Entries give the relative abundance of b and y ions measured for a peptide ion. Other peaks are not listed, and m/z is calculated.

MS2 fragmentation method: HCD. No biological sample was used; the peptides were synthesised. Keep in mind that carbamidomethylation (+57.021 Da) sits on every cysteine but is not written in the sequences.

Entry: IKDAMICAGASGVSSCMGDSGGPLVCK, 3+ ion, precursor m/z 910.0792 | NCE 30
```
307.1435 <100> "y2"
989.4720 <95> "y10"
817.4236 <45> "y8"
1120.5126 <43> "y11"
730.3916 <35> "y7"
406.2119 <33> "y3"
673.3702 <27> "y6"
616.3487 <26> "y5"
672.3749 <25> "b6"
932.4506 <24> "y9"
1454.6073 <24> "y14"
559.2908 <22> "b5"
1280.5432 <19> "y12"
1031.5012 <15> "b10"
1274.6232 <15> "b13"
1367.5752 <15> "y13"
1175.5547 <14> "b12"
903.4427 <13> "b8"
147.1128 <10> "y1"
832.4056 <10> "b7"
1118.5333 <8> "b11"
960.4641 <7> "b9"
357.2133 <6> "b3"
640.7752 <6> "y12++"
588.2810 <5> "b12++"
1361.6552 <5> "b14"
242.1863 <4> "b2"
428.2504 <4> "b4"
956.4070 <4> "b19++"
560.7599 <3> "y11++"
637.8152 <2> "b13++"
804.8625 <2> "b16++"
1448.6873 <2> "b15"
1610.6971 <2> "y16"
519.2960 <1> "y4"
681.3312 <1> "b14++"
727.8073 <1> "y14++"
849.3682 <1> "y17++"
1105.4708 <1> "b23++"
```

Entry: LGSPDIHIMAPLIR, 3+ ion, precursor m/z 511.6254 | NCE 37
```
700.4174 <100> "y6"
813.5015 <77> "y7"
950.5604 <48> "y8"
475.7838 <30> "y8++"
171.1128 <29> "b2"
569.3770 <29> "y5"
498.3398 <27> "y4"
175.1190 <20> "y1"
638.3657 <12> "y11++"
249.6736 <6> "y4++"
258.1448 <6> "b3"
710.3925 <6> "y13++"
1178.6714 <6> "y10"
532.3259 <5> "y9++"
589.8394 <4> "y10++"
720.3675 <4> "b7"
1063.6445 <4> "y9"
288.2030 <3> "y2"
401.2871 <3> "y3"
470.2245 <3> "b5"
681.8818 <2> "y12++"
417.2294 <1> "b8++"
1275.7242 <1> "y11"
```

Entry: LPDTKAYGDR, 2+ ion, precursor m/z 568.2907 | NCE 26
```
511.7487 <100> "y9++"
463.2223 <26> "y8++"
925.4374 <26> "y8"
581.2678 <21> "y5"
175.1190 <17> "y1"
405.7089 <12> "y7++"
709.3628 <12> "y6"
810.4105 <12> "y7"
211.1441 <10> "b2"
326.1711 <9> "b3"
427.2187 <8> "b4"
961.4625 <8> "b9"
510.2307 <7> "y4"
347.1674 <4> "y3"
```

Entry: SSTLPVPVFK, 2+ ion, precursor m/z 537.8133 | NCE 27
```
686.4236 <100> "y6"
490.3024 <18> "y4"
343.7154 <14> "y6++"
276.1190 <13> "b3"
799.5076 <10> "y7"
900.5553 <6> "y8"
389.2031 <5> "b4"
175.0713 <4> "b2"
400.2574 <3> "y7++"
294.1812 <2> "y2"
393.2496 <2> "y3"
589.3708 <2> "y5"
```

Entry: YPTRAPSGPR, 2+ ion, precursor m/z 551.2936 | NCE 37
```
584.3151 <100> "y6"
513.2780 <96> "y5"
175.1190 <81> "y1"
469.7620 <46> "y9++"
830.4155 <42> "b8"
518.2722 <28> "b4"
261.1234 <21> "b2"
927.4683 <16> "b9"
589.3093 <12> "b5"
272.1717 <11> "y2"
329.1932 <11> "y3"
370.7117 <11> "y7++"
841.4639 <11> "y8"
421.2356 <7> "y8++"
```

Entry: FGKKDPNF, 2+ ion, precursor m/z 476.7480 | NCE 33
```
576.3140 <100> "b5"
403.2138 <81> "y7++"
377.1819 <59> "y3"
805.4203 <59> "y7"
166.0863 <58> "y1"
394.2085 <37> "b7++"
673.3668 <28> "b6"
461.2871 <22> "b4"
787.4097 <22> "b7"
620.3038 <20> "y5"
205.0972 <16> "b2"
280.1292 <15> "y2"
748.3988 <15> "y6"
333.1921 <13> "b3"
337.1870 <10> "b6++"
374.7030 <8> "y6++"
492.2089 <8> "y4"
288.6606 <6> "b5++"
```

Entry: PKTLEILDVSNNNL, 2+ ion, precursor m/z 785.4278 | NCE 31
```
682.4134 <100> "b6"
1009.5928 <93> "b9"
795.4974 <80> "b7"
910.5244 <68> "b8"
569.3293 <60> "b5"
226.1550 <46> "b2"
246.1448 <35> "y2"
662.8590 <31> "b12++"
719.8804 <30> "b13++"
1096.6249 <27> "b10"
561.2627 <22> "y5"
1210.6677 <22> "b11"
327.2027 <20> "b3"
360.1878 <19> "y3"
440.2867 <19> "b4"
1324.7107 <19> "b12"
455.7658 <15> "b8++"
474.2307 <10> "y4"
660.3311 <10> "y6"
888.4421 <9> "y8"
605.8375 <7> "b11++"
132.1019 <6> "y1"
775.3581 <5> "y7"
1001.5262 <5> "y9"
548.8160 <4> "b10++"
505.3000 <2> "b9++"
```

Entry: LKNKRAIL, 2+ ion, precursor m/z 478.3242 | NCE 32
```
714.4621 <100> "y6"
421.7822 <49> "y7++"
412.7769 <20> "b7++"
600.4191 <14> "y5"
356.2292 <12> "b3"
842.5571 <11> "y7"
242.1863 <9> "b2"
472.3242 <8> "y4"
711.4624 <5> "b6"
245.1860 <3> "y2"
132.1019 <2> "y1"
```